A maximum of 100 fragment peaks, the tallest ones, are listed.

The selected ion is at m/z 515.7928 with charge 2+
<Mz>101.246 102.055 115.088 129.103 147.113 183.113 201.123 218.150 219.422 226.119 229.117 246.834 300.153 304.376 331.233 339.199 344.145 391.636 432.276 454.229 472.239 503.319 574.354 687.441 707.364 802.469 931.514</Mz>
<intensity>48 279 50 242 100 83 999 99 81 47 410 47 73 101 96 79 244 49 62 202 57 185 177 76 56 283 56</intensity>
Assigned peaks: 147.113 -> y1, 218.150 -> y2, 331.233 -> y3, 432.276 -> y4, 503.319 -> y5, 574.354 -> y6, 687.441 -> y7, 802.469 -> y8, 931.514 -> y9, 229.117 -> b2, 344.145 -> b3, 129.103 -> y1-18, 201.123 -> a2, 300.153 -> int(DLA), 102.055 -> E immonium
Sequences that fit: {"VEDLAATIAK": "very strong, 99%"}
Mods: none
Elemental formula: C45H79N11O16
Mass error: +0.4 ppm
Neutral mass: 1029.571 Da
Order taken from the database: none

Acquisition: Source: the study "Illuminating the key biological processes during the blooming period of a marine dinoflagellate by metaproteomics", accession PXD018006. The sample was obtained from Prorocentrum donghaiense. Experimental condition: material: cells (field phytoplankton); setting: coastal sea, dinoflagellate bloom area; extract: tryptic peptides, high-pH reversed-phase fraction. Enzyme used for proteolysis: trypsin. Instrument: Q Exactive HF, HCD.